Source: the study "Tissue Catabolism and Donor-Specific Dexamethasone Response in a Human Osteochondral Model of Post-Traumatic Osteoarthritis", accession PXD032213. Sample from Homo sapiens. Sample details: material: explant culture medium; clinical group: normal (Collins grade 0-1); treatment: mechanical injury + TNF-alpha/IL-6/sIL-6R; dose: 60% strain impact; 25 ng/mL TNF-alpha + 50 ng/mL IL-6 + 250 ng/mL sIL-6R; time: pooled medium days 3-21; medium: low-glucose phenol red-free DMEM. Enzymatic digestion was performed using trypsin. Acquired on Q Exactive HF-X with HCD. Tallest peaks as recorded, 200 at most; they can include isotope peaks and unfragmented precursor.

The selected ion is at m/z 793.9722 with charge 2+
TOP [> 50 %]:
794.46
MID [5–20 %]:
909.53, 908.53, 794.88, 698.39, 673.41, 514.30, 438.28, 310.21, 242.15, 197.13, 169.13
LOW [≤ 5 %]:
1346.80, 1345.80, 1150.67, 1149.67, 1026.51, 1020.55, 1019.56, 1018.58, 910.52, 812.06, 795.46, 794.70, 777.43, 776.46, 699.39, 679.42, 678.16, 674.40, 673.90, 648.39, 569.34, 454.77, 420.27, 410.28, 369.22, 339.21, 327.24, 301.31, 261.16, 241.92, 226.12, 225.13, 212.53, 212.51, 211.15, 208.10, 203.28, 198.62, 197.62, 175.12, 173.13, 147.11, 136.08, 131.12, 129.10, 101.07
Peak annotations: y10 = 908.53, y8 = 698.39, PV internal = 197.13, b2 = 242.15, y10 isotope = 909.53, b4 = 438.28, y6 = 514.30, PV-CO internal = 169.13, PVL internal = 310.21, y14 2+ = 673.41, y14 = 1345.80, y11-NH3 = 1019.56, b2-NH3 = 225.13, y14 2+ isotope = 673.90, y14 isotope = 1346.80, y12 = 1149.67, y8 isotope = 699.39, b7 = 776.46, y12 isotope = 1150.67, y3 = 261.16, b3 = 339.21, y14 2+ 2nd isotope = 674.40, imm(Q) = 101.07, b4-H2O = 420.27, y11-H2O = 1018.58, b6 = 679.42, y1 = 147.11, y10 2+ = 454.77, PL internal = 211.15, QP internal = 226.12, y1-H2O = 129.10
Proposed peptide: LQPVLQPLPSPGVGGK
Probability: 0.99
Could also be: none
Mods: none; Theoretical neutral mass: 1585.9192 Da; Precursor mass error: +6.7 ppm; Bond coverage: 9 of 15; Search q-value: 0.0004; Measured neutral mass: 1585.930 Da